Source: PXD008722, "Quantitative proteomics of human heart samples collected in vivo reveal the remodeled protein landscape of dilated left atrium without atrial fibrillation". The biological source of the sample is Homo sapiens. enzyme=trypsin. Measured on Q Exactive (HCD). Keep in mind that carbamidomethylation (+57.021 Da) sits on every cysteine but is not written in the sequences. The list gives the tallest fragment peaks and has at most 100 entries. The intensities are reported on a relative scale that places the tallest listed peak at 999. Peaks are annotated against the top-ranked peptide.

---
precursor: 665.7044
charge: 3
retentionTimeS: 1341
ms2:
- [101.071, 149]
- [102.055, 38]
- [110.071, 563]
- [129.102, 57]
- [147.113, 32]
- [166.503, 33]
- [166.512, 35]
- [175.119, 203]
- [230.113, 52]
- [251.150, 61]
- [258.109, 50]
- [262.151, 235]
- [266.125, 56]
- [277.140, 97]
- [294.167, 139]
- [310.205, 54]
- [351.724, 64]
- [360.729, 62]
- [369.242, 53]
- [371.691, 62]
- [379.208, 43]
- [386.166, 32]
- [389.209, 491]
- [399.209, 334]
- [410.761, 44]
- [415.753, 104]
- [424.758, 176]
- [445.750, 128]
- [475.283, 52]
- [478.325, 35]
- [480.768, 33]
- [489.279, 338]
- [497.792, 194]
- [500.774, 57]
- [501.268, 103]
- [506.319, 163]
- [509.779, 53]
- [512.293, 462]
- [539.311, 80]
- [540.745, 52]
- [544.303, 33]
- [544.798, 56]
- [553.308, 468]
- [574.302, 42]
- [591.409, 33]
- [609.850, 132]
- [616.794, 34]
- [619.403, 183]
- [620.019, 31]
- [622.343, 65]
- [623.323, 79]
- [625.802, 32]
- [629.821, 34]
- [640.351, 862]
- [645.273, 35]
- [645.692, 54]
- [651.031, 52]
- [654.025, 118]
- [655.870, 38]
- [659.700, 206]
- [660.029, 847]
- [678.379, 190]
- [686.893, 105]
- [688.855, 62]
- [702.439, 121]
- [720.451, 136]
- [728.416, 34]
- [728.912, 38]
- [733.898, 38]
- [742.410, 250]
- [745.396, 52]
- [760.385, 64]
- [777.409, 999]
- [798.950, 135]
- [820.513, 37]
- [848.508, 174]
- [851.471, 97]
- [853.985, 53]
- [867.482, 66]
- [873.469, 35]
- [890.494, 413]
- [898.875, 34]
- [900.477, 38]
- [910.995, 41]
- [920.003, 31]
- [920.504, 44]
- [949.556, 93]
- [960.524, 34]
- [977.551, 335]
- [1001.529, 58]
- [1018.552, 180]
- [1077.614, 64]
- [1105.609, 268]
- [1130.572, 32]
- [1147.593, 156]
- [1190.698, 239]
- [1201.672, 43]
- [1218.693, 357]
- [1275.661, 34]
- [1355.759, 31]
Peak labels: 175.119 [y1] | 262.151 [y2] | 399.209 [y3] | 512.293 [y4] | 640.351 [y5] | 777.409 [y6] | 389.209 [y6++] | 890.494 [y7] | 445.750 [y7++] | 1018.552 [y8] | 509.779 [y8++] | 1147.593 [y9] | 574.302 [y9++] | 1275.661 [y10] | 688.855 [y11++] | 745.396 [y12++] | 851.471 [y14++] | 620.019 [y15+++] | 294.167 [b2] | 506.319 [b4] | 619.403 [b5] | 310.205 [b5++] | 720.451 [b6] | 360.729 [b6++] | 848.508 [b7] | 424.758 [b7++] | 977.551 [b8] | 489.279 [b8++] | 1105.609 [b9] | 553.308 [b9++] | 1218.693 [b10] | 609.850 [b10++] | 1355.759 [b11] | 678.379 [b11++] | 742.410 [b12++] | 798.950 [b13++] | 867.482 [b14++] | 910.995 [b15++] | 622.343 [y5-H2O] | 623.323 [y5-NH3] | 760.385 [y6-NH3] | 873.469 [y7-NH3] | 1001.529 [y8-NH3] | 500.774 [y8-H2O++] | 501.268 [y8-NH3++] | 1130.572 [y9-NH3] | 629.821 [y10-NH3++] | 277.140 [b2-NH3] | 702.439 [b6-H2O] | 351.724 [b6-H2O++] | 415.753 [b7-H2O++] | 960.524 [b8-NH3] | 480.768 [b8-NH3++] | 544.303 [b9-H2O++] | 544.798 [b9-NH3++] | 1201.672 [b10-NH3] | 733.898 [b12-NH3++] | 478.325 [a4] | 591.409 [a5] | 820.513 [a7] | 949.556 [a8] | 1077.614 [a9] | 1190.698 [a10] | 659.700 [parent-H2O+++] | 660.029 [parent-NH3+++] | 230.113 [TQ internal] | 251.150 [LH internal] | 258.109 [QE internal] | 266.125 [HQ internal] | 379.208 [QLH internal] | 386.166 [QEQ internal] | 101.071 [immonium Q] | 102.055 [immonium E] | 110.071 [immonium H]
Peptide candidates:
1. HRLVLTQEQLHQLHSR (confidence 0.99)
PTMs: none | Elemental formula: C86H143N31O24 | Theoretical neutral mass: 1994.0922 Da | Precursor mass error: -0.4 ppm | Bond coverage: 14 of 15 | Protein's organism: Homo sapiens